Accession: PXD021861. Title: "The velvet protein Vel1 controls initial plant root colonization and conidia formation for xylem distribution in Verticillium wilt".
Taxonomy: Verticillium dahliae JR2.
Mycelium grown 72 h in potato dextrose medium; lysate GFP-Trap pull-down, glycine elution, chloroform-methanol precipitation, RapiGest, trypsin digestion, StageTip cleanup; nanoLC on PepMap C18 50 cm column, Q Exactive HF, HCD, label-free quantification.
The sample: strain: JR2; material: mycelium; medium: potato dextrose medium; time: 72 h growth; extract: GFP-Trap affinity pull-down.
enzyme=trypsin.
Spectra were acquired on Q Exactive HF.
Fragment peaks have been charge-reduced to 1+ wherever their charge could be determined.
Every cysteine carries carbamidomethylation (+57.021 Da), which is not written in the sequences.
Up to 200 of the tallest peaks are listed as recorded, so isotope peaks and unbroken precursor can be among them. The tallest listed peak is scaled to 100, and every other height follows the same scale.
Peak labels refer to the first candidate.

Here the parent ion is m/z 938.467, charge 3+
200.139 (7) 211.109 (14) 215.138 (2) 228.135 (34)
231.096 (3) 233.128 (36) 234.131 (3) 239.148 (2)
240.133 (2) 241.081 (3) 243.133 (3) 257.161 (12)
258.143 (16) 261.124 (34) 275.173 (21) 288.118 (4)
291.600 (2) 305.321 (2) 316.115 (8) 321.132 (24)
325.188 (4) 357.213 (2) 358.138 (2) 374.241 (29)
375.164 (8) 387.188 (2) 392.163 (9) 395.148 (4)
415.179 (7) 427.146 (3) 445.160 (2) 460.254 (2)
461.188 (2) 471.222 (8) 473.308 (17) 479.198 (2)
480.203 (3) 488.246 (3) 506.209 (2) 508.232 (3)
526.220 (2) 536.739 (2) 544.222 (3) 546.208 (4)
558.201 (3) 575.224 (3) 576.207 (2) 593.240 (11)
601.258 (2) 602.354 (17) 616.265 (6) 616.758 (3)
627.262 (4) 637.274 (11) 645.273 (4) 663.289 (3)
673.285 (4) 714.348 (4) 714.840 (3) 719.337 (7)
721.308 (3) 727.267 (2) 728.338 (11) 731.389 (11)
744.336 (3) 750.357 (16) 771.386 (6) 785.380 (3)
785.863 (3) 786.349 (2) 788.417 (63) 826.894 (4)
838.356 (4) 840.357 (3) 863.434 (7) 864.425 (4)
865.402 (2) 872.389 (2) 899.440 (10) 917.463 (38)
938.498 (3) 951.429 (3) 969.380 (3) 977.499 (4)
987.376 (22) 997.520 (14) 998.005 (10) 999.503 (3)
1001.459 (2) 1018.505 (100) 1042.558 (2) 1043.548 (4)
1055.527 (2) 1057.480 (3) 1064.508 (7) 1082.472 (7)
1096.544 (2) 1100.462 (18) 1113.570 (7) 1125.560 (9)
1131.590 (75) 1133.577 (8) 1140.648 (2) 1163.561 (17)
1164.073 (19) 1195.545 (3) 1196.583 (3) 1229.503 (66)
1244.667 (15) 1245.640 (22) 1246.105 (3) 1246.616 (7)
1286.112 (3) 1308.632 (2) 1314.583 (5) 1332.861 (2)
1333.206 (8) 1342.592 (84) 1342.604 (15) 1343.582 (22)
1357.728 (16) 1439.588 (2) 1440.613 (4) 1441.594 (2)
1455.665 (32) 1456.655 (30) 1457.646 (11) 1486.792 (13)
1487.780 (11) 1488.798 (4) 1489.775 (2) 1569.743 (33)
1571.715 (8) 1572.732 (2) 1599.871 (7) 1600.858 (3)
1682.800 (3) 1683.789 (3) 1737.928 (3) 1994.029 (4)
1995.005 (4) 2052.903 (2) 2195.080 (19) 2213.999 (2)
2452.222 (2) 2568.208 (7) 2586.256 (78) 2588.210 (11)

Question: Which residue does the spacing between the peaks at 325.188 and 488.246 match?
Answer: For a gap of 163.058, the match is tyrosine (Y), with residue mass 163.063.

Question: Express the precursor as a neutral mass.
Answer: Take the m/z, subtract 1.00728, multiply what remains by 3, and you get 2812.379 Da.

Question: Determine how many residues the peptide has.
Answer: Residues: 24.

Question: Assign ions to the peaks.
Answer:
- y2 +QK, 275.173
- y3 +V, 374.241
- y4 +V, 473.308
- y5 +E, 602.354
- y6 +E, 731.389
- y7 +G, 788.417
- y8 +E, 917.463
- y9 +T, 1018.505
- y10 +L, 1131.590
- y11 +I, 1244.667
- y13 +EL, 1486.792
- y14 +I, 1599.871
- y17 +PCH, 1994.029
- y17^2+, 997.520
- y19 +SN, 2195.080
- y20^2+ +M, 1163.561
- y22 +PY, 2586.256
- b2 +IN, 228.135
- b3 +P, 325.188
- b4 +Y, 488.246
- b13, 1569.743
- b14 +I, 1682.800
- y2-H2O, 257.161
- y2-NH3, 258.143
- y3-NH3, 357.213
- y7-NH3, 771.386
- y8-H2O, 899.440
- y9-NH3, 1001.459
- y10-H2O, 1113.570
- y22-H2O, 2568.208
- b2-NH3, 211.109
- b4-NH3, 471.222
- b12-NH3, 1439.588
- a2, 200.139
- a4, 460.254
- int(LT), 215.138
- int(TE), 231.096
- int(PY-CO), 233.128
- int(IE), 243.133
- int(PY), 261.124
- int(TEG), 288.118
- int(EGE), 316.115
- int(NPY), 375.164
- int(PYM), 392.163
- int(PCH), 395.148
- int(GEEV), 415.179
- int(EGEE), 445.160
- int(PYMS), 479.198
- int(NPYM), 506.209
- int(PCHI), 508.232
- int(PYMSN), 593.240
- int(PCHIE), 637.274
- int(PCHIEL), 750.357
- int(PY-CO) isotope, 234.131

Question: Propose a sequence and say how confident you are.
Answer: INPYMSNPCHIELILTEGEEVVQK
Posterior probability: 99%

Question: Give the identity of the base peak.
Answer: Ion: y9. m/z: 1018.505. Corresponds to the last 9 residues (TEGEEVVQK), charge 1+.